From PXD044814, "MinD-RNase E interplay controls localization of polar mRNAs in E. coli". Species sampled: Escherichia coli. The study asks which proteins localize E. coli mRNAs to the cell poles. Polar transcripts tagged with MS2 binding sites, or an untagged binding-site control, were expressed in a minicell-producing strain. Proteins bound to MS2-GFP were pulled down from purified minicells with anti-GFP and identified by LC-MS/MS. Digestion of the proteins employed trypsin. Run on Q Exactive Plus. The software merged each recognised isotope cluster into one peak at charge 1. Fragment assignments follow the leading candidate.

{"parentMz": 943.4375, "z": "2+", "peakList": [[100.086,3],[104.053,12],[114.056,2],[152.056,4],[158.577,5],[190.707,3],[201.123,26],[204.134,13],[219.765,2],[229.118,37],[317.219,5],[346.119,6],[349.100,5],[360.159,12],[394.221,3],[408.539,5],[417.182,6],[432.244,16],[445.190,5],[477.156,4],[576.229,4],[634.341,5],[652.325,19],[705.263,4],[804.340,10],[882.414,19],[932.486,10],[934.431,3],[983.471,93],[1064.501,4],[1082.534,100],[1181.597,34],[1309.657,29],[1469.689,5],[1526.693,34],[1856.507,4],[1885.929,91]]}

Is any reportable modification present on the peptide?
Yes. On the peptide: carbamidomethylation on C5.

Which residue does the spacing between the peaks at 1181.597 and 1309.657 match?
The separation is 128.060, consistent with glutamine (Q) at residue mass 128.059.

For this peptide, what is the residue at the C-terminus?
K = lysine.

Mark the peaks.
imm. M = 104.053 | a2+ = 201.123 | y2+ = 204.134 | b2+ = 229.118 | y3+ = 317.219 | internal-GC[+57.0215]Q = 346.119 | internal-MGC[+57.0215] = 349.100 | b3+ = 360.159 | b4+ = 417.182 | y4+ = 432.244 | internal-MGC[+57.0215]Q = 477.156 | y6+ = 652.325 | b6+ = 705.263 | b7+ = 804.340 | y8+ = 882.414 | prec-H2O++ = 934.431 | y9+ = 983.471 | y10+ = 1082.534 | y11+ = 1181.597 | y12+ = 1309.657 | y13+ = 1469.689 | y14+ = 1526.693

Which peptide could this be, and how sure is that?
DLMGC[+57.0215]QVVTTEGYDLGK
Confidence in the match: 0.99